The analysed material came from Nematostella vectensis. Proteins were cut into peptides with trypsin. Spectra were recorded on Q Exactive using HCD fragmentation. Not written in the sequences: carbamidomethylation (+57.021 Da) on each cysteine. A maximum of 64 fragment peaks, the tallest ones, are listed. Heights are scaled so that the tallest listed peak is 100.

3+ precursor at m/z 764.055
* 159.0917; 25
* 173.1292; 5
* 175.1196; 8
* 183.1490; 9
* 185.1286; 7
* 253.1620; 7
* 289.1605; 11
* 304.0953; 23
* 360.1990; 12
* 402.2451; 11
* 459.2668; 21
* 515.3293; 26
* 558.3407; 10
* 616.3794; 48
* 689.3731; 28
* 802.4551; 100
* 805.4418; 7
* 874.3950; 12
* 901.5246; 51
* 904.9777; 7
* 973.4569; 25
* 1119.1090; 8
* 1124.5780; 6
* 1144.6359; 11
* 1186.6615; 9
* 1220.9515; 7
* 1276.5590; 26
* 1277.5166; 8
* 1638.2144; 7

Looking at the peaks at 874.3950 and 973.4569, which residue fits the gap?
The interval measures 99.0619 and matches valine (V), residue mass 99.0684.

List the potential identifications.
SLKDEDWVMGDIVWTLINR
Probability correct: 99%

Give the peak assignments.
- imm W, 159.09
- a2+, 173.13
- y1+, 175.12
- y2+, 289.16
- MGD internal, 304.10
- y3+, 402.25
- y4+, 515.33
- y5+, 616.38
- y6+, 802.46
- b7+, 874.40
- y7+, 901.52
- b8+, 973.46
- y10+, 1186.66
- b11+, 1276.56

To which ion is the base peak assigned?
m/z 802.4551 corresponds to y6+, i.e. the last 6 residues (WTLINR), charge 1+.